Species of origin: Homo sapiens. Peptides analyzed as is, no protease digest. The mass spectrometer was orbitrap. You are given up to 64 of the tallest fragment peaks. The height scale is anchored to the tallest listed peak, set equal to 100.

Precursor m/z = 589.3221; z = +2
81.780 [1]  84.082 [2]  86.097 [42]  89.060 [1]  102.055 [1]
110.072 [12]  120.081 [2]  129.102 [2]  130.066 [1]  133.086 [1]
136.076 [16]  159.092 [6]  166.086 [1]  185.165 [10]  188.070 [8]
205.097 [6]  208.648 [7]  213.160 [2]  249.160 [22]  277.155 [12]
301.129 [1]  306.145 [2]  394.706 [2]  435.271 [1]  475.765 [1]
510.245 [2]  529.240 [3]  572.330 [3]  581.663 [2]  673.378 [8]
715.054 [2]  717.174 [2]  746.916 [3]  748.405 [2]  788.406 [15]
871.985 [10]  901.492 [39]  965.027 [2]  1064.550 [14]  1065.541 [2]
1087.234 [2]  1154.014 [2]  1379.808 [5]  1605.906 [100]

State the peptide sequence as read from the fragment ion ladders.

The precursor is at m/z 589.3221, its charge is 2+, and its neutral mass is 1176.630 Da.

y-ion ladder, read starting at the C-terminus, from H2O plus a proton (19.018):
y ion 435.271: +416.253 = an unresolved gap
y ion 572.330: +137.059 = H
y ion 673.378: +101.048 = T
y ion 788.406: +115.028 = D
y ion 901.492: +113.086 = L/I
y ion 1064.550: +163.058 = Y
From the last y ion to the whole peptide (MH+): 113.09 = L/I

Combined: LYLDTH<416.253>. These steps give only the mass of each gap. Leu and Ile weigh the same, so both are written L.

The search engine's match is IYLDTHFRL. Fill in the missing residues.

The gap of 416.253 is FRL, calculated 416.254.
Calculated mass 1176.629 Da; observed 1176.630 Da.

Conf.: firm
Peak identities:
- 86.097: Imm-L/I
- 110.072: Imm-H
- 120.081: Imm-F
- 136.076: Imm-Y
- 249.160: a(2)
- 277.155: b(2)
- 394.706: y(6)++
- 435.271: y(3)
- 572.330: y(4)
- 673.378: y(5)
- 788.406: y(6)
- 901.492: y(7)
- 1064.550: y(8)